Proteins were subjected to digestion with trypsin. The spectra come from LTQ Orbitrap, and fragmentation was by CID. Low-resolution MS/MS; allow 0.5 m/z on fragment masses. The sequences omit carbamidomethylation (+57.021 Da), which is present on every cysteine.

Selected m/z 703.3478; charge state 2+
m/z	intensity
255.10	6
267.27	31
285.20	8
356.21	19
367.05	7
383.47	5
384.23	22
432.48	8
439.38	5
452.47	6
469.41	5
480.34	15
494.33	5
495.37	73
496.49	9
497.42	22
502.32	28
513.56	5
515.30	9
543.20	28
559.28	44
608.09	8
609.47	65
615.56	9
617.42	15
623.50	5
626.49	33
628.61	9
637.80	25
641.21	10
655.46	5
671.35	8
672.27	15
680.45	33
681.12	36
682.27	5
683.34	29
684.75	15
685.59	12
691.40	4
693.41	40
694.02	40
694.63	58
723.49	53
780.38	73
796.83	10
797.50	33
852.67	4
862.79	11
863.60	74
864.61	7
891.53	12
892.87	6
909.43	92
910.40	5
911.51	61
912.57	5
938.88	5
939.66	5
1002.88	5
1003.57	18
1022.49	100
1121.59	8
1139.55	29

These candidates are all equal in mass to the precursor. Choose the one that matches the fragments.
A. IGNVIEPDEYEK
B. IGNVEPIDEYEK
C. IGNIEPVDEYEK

A: IGNVIEPDEYEK.

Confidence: 99%
Peak labels: 439.38 is y3+, 683.34 is y5+, 780.38 is y6+, 909.43 is y7+, 1022.49 is y8+, 1121.59 is y9+, 285.20 is b3+, 384.23 is b4+, 497.42 is b5+, 626.49 is b6+, 723.49 is b7+, 637.80 is y11-H2O++, 267.27 is b3-H2O+, 480.34 is b5-NH3+, 356.21 is a4+, 469.41 is a5+, 694.63 is p-H2O++, 910.40 is y7+ isotope